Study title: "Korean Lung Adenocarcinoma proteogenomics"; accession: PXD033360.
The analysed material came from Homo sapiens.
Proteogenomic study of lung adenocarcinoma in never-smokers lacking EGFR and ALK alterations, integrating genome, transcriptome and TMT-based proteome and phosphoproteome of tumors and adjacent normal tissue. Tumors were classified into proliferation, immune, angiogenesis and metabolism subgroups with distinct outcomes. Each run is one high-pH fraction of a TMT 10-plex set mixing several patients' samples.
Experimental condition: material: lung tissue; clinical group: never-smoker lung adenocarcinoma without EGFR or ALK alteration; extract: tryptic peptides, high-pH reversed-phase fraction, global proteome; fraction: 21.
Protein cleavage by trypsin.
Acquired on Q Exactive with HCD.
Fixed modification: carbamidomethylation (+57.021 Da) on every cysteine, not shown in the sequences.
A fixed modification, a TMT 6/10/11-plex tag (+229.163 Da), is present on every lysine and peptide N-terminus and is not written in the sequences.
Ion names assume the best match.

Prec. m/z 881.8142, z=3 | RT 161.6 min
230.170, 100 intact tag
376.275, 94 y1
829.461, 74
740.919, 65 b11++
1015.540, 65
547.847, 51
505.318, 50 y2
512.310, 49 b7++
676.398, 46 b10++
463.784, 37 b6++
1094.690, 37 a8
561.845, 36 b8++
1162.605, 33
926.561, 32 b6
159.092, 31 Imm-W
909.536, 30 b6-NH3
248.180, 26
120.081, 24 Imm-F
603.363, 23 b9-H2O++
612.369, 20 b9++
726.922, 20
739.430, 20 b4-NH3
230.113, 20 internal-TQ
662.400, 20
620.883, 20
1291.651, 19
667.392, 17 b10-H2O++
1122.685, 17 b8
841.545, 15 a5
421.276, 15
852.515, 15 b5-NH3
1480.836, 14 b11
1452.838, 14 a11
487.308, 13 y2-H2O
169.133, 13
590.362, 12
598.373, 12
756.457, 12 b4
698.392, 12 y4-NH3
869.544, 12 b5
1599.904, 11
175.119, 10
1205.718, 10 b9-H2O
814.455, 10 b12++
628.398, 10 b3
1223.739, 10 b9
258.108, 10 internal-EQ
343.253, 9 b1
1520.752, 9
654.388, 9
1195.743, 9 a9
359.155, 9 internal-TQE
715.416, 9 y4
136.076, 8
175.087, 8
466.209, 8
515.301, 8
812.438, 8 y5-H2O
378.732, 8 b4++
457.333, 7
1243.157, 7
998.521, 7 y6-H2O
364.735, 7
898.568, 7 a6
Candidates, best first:
1. LREQLGPVTQEFWDN(-nh3)LEK (0.75)
2. anything else (0.25)
Measured neutral mass: 2642.421 Da